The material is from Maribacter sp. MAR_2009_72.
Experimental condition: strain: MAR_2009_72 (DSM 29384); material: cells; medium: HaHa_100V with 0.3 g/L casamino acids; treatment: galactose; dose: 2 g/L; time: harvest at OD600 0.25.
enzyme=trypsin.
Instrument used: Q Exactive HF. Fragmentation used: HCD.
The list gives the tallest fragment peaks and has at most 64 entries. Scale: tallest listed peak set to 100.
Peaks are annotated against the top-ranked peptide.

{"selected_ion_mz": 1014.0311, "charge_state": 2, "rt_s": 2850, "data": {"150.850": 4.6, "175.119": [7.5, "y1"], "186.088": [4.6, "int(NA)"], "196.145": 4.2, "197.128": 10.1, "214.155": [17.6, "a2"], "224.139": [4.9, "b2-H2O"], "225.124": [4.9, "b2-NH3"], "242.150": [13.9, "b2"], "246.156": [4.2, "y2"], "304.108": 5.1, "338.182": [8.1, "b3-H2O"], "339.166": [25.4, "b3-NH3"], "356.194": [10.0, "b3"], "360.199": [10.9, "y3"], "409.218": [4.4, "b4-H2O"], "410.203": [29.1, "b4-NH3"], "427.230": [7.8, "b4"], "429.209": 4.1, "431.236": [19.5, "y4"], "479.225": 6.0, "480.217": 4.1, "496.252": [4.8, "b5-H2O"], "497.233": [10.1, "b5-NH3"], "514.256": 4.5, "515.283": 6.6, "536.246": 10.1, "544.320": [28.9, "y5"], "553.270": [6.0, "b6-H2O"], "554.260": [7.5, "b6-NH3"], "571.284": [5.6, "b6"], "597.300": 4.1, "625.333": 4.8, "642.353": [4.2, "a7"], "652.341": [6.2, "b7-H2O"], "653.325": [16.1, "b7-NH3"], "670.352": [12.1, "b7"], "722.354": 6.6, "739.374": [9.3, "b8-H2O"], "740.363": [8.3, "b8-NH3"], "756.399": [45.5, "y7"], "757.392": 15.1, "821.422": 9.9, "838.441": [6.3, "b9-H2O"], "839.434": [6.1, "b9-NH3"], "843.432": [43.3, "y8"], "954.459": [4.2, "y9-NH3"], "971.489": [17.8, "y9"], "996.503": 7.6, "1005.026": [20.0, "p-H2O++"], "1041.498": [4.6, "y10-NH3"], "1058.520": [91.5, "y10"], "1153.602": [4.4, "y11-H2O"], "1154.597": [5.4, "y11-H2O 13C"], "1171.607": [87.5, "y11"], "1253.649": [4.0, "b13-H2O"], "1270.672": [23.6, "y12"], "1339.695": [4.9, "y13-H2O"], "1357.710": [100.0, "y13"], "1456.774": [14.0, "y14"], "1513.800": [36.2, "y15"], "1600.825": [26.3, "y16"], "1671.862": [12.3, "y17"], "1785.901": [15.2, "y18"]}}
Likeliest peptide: QINASGVSVISQSPDIANAR
Assignment confidence: near certain, 99%
Mods: none
Calculated monoisotopic mass: 2026.0443 Da
Bond coverage: 17 of 19
Observed mass: 2026.048 Da